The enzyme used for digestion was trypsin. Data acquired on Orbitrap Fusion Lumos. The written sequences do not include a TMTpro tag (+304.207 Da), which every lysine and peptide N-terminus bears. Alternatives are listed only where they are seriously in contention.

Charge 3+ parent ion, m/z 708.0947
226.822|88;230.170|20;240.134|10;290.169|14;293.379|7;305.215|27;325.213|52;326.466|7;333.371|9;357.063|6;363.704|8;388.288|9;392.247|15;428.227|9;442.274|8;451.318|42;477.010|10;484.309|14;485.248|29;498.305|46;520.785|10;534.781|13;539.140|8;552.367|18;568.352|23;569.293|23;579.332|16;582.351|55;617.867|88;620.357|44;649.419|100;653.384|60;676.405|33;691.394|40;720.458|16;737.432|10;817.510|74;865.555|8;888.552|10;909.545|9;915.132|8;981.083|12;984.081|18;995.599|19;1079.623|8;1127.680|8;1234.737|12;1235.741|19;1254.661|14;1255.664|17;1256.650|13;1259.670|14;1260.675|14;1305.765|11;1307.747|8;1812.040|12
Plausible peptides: {"KEEPAAAPAPTK": 0.99}
PTMs: only the fixed ones | Chemical formula: C77[13C]21H163N17[15N]6O27 | Calculated monoisotopic mass: 2121.2615 Da | Precursor mass error: +0.3 ppm | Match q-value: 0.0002 | Residues whose order the peaks leave open: K1-E3, P4-A5
What each peak is:
226.822|88 <unknown>;230.170|20 <unknown>;240.134|10 <int PAA>;290.169|14 <unknown>;293.379|7 <unknown>;305.215|27 <cleaved tag>;325.213|52 <y3^2>;326.466|7 <unknown>;333.371|9 <unknown>;357.063|6 <unknown>;363.704|8 <unknown>;388.288|9 <unknown>;392.247|15 <unknown>;428.227|9 <unknown>;442.274|8 <unknown>;451.318|42 <y1>;477.010|10 <unknown>;484.309|14 <unknown>;485.248|29 <unknown>;498.305|46 <b3^2>;520.785|10 <unknown>;534.781|13 <unknown>;539.140|8 <unknown>;552.367|18 <y2>;568.352|23 <unknown>;569.293|23 <unknown>;579.332|16 <unknown>;582.351|55 <b5^2>;617.867|88 <b6^2>;620.357|44 <unknown>;649.419|100 <y3>;653.384|60 <b7^2>;676.405|33 <unknown>;691.394|40 <unknown>;720.458|16 <y4>;737.432|10 <b9^2>;817.510|74 <y5>;865.555|8 <unknown>;888.552|10 <y6>;909.545|9 <unknown>;915.132|8 <unknown>;981.083|12 <unknown>;984.081|18 <unknown>;995.599|19 <b3>;1079.623|8 <unknown>;1127.680|8 <y9>;1234.737|12 <b6>;1235.741|19 <unknown>;1254.661|14 <unknown>;1255.664|17 <unknown>;1256.650|13 <unknown>;1259.670|14 <unknown>;1260.675|14 <unknown>;1305.765|11 <b7>;1307.747|8 <unknown>;1812.040|12 <unknown>